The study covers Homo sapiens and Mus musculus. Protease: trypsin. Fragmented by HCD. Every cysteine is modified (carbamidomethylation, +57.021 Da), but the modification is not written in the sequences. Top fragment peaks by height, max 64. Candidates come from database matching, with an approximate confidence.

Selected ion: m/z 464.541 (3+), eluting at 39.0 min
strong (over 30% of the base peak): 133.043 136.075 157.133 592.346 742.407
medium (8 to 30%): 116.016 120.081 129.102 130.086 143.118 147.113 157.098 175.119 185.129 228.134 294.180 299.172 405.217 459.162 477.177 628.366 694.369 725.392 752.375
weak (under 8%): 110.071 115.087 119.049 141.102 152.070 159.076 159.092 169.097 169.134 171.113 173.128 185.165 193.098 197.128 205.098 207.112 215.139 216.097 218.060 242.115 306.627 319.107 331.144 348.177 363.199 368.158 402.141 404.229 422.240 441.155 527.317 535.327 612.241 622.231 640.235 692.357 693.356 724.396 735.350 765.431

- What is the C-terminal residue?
  K = lysine.

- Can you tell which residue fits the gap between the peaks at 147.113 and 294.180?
  A gap of 147.067 fits phenylalanine (F), residue mass 147.068.

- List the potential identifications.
  TGTCGYCGLQFK
Confidence: 0.99

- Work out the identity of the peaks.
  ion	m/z
immonium Y	136.075
immonium C(cam)	133.043
y5	592.346
y6	752.375
y1-H2O	129.102
immonium F	120.081
y1	147.113
y2	294.180
y1-NH3	130.086
b5-H2O	459.162
y3-NH3	405.217
GLQ internal	299.172
GL-CO internal	143.118
b5	477.177
y3-H2O	404.229
CG internal	218.060
b6	640.235
GL internal	171.113
b2	159.076
b6-H2O	622.231
y4	535.327
y3	422.240
GTC internal	319.107
b3-H2O	242.115
CGL internal	331.144
y6-NH3	735.350
a6	612.241
b4-H2O	402.141

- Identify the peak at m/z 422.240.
  Ion: y3. m/z: 422.240. Corresponds to the last 3 residues (QFK), charge 1+.

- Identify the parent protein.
  NADH dehydrogenase [ubiquinone] iron-sulfur protein 6, mitochondrial (Ndufs6, P52503, Mus musculus), residues 101 to 112.

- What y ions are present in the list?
  y1, y2, y3, y4, y5 and y6.